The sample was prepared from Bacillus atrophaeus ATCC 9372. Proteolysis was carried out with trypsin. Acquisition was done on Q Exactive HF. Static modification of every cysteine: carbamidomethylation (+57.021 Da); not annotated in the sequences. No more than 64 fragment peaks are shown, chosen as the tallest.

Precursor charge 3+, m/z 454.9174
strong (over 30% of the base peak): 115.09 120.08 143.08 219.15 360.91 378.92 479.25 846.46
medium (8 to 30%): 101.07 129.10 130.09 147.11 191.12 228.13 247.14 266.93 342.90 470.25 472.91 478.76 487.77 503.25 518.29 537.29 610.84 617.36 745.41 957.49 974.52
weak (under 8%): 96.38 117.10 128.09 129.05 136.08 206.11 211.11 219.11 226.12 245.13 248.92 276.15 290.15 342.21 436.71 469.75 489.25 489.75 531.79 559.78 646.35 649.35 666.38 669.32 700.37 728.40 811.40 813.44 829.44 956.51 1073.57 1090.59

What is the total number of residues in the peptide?
12 amino acid residues.

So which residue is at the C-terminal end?
Lysine (K)

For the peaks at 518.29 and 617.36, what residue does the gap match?
gap=99.07; residue=valine (V); residue mass=99.07

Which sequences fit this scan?
AAFVQTQVNKEK [high, 99%]

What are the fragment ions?
147.11 -> y1 | 276.15 -> y2 | 518.29 -> y4 | 617.36 -> y5 | 745.41 -> y6 | 846.46 -> y7 | 974.52 -> y8 | 487.77 -> y8^2 | 537.29 -> y9^2 | 610.84 -> y10^2 | 646.35 -> y11^2 | 143.08 -> b2 | 290.15 -> b3 | 129.10 -> y1-18 | 130.09 -> y1-17 | 728.40 -> y6-17 | 829.44 -> y7-17 | 956.51 -> y8-18 | 957.49 -> y8-17 | 478.76 -> y8-18^2 | 479.25 -> y8-17^2 | 115.09 -> a2 | 191.12 -> internal AF-28 | 219.11 -> internal AF | 219.15 -> internal FV-28 | 228.13 -> internal VQ | 247.14 -> internal FV | 342.21 -> internal VNK | 101.07 -> Imm-Q | 120.08 -> Imm-F

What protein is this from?
Acylaminoacyl-peptidase (BATR1942_13940, A0ABM5M0R1), residues 28 to 39.

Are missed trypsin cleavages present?
1 altogether: after K10.